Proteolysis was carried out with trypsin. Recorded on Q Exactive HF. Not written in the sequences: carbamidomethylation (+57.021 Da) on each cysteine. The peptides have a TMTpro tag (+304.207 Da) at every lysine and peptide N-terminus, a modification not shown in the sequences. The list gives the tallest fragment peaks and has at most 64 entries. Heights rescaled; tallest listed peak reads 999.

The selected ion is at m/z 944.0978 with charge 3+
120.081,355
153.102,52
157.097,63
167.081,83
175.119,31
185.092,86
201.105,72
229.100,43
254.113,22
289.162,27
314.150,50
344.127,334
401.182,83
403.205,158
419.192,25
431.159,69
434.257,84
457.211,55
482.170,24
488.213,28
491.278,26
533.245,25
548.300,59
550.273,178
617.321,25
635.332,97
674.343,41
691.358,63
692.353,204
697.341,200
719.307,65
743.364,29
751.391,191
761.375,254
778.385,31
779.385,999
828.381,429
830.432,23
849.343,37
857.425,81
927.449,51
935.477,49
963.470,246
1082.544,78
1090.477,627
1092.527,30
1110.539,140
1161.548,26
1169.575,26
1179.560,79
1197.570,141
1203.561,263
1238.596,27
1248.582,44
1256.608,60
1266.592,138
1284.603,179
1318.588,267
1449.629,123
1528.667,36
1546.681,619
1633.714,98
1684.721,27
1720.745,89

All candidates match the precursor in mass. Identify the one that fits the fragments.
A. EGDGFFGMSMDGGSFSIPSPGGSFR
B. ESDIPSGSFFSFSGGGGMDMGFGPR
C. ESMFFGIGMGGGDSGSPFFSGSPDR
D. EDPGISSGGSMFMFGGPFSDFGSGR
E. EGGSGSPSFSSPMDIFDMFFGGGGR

(E)
Matching the b and y ions to the spectrum gives 4 for A, 2 for B, 2 for C, 2 for D and 23 for E.

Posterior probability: 99%
Assignments:
120.081 → immonium F
157.097 → int. SP-CO
167.081 → int. SP-H2O
175.119 → y1
185.092 → int. SP
201.105 → int. PM-CO
229.100 → int. PM
289.162 → y3
344.127 → int. PMD
403.205 → y5
419.192 → int. SPSF
431.159 → int. SPMD
434.257 → b1
457.211 → int. PMDI
491.278 → b2
533.245 → y6-NH3
548.300 → b3
550.273 → y6
617.321 → b4-H2O
635.332 → b4
674.343 → b5-H2O
692.353 → b5
697.341 → y7
719.307 → int. PMDIFD
751.391 → a6
761.375 → b6-H2O
779.385 → b6
828.381 → y8
935.477 → a8
963.470 → b8
1082.544 → a9
1090.477 → y10
1092.527 → b9-H2O
1110.539 → b9
1169.575 → a10
1179.560 → b10-H2O
1197.570 → b10
1203.561 → y11
1256.608 → a11
1266.592 → b11-H2O
1284.603 → b11
1318.588 → y12
1449.629 → y13
1528.667 → y14-H2O
1546.681 → y14
1633.714 → y15
1720.745 → y16